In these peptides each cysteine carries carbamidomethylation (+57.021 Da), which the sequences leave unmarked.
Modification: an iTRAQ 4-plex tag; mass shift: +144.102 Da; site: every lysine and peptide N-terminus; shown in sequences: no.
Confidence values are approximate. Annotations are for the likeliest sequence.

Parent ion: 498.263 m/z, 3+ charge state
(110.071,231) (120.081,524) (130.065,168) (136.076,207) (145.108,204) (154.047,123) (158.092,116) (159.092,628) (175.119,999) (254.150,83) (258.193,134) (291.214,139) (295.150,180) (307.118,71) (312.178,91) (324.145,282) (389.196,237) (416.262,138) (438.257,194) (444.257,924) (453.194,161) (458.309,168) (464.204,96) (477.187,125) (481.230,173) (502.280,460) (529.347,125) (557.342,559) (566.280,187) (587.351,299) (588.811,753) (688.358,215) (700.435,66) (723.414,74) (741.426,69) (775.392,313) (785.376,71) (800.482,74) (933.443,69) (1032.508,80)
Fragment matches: 175.12: y(1) +R; 453.19: y(3) +MM[Oxidation]; 566.28: y(4) +I; 258.19: b(1) +L; 444.26: b(3) +GE; 557.34: b(4) +L; 741.43: b(6) +PS; 158.09: y(1)-NH3; 389.20: y(3)-CH4SO; 502.28: y(4)-CH4SO; 688.36: y(5)-CH4SO; 775.39: y(6)-CH4SO; 1032.51: y(8)-NH3; 723.41: b(6)-H2O; 416.26: a(3); 529.35: a(4); 159.09: imm(W); 145.11: tag ion
Possible peptides:
1. LGELPSWIMM[Oxidation]R	low, 55%
2. LGELPSWIM[Oxidation]MR	low, 45%
From protein: ATP synthase F(0) complex subunit f, mitochondrial (Atp5mf, P56135)
Residues: 17-27
Species: Mus musculus

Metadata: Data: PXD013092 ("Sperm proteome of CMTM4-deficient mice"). The specimen is from Mus musculus. Sample details: material: sperm; itraq mix: Cmtm4 knockout and wild type. The proteins had been digested by trypsin. Run on Q Exactive.